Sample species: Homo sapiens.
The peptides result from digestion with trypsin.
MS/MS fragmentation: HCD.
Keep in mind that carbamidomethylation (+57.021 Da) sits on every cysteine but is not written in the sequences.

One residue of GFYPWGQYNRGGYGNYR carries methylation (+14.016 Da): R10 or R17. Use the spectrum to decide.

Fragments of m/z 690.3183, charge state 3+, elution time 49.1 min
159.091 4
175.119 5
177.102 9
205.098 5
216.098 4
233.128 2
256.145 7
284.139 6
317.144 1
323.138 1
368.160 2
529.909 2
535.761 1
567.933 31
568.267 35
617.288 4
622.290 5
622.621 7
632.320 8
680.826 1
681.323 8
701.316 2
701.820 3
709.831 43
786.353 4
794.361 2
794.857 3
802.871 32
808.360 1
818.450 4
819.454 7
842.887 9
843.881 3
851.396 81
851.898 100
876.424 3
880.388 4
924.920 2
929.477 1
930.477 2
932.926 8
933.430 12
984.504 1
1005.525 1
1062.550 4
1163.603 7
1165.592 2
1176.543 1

Agreement with y1 at 175.119 and y7 at 786.353 is found for R10 but not for R17. It sits on R10: GFYPWGQYNR[+14.0157]GGYGNYR.

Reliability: high
Identified fragments: 159.091 (Imm-W), 175.119 (y1), 177.102 (a2), 205.098 (b2), 256.145 (int(PW-CO)), 284.139 (int(PW)), 368.160 (b3), 535.761 (y9++), 567.933 (y14+++), 568.267 (y14+++ M+1), 617.288 (y10++), 622.290 (y15+++), 622.621 (y15+++ M+1), 681.323 (y11++), 701.316 (y12-NH3++), 701.820 (y12-NH3++ M+1), 709.831 (y12++), 786.353 (y7), 794.361 (y13-NH3++), 794.857 (y13-NH3++ M+1), 802.871 (y13++), 842.887 (y14-NH3++), 851.396 (y14++), 851.898 (y14++ M+1), 932.926 (y15++), 933.430 (y15++ M+1)